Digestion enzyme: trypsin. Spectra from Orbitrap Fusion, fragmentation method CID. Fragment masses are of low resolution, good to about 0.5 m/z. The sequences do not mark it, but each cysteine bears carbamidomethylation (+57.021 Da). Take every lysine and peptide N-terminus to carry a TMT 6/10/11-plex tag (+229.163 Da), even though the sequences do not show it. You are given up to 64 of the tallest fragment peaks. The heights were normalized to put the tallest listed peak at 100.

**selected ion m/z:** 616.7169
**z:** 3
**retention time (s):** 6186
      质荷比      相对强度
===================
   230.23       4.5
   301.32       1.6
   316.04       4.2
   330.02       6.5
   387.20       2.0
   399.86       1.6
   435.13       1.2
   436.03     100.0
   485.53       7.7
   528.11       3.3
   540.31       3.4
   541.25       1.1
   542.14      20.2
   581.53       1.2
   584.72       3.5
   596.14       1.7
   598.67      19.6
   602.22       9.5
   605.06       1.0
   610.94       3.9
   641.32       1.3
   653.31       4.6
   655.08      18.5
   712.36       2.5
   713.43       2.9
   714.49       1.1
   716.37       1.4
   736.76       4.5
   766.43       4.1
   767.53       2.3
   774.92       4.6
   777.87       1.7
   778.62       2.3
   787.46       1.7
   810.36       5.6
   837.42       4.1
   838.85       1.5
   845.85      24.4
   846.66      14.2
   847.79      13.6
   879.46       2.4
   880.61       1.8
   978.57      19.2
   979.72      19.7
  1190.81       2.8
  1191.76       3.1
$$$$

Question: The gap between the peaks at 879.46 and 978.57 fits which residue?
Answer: The gap is 99.11, which matches valine (V), residue mass 99.07.

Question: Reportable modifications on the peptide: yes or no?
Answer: No.

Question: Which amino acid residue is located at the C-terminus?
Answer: It is arginine (R).

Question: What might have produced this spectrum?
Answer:
* AKPDVLILYTTR, almost certain

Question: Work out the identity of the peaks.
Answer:
b4²⁺	436.03
b6²⁺	542.14
b7²⁺	598.67
y8	978.57
b8²⁺	655.08
b5²⁺	485.53
y5	653.31
b9²⁺	736.76
y6	766.43
b11²⁺	837.42
precursor-H2O³⁺	610.94
y4	540.31
y10	1190.81
y7	879.46
y6 iso1	767.53
y4 iso1	541.25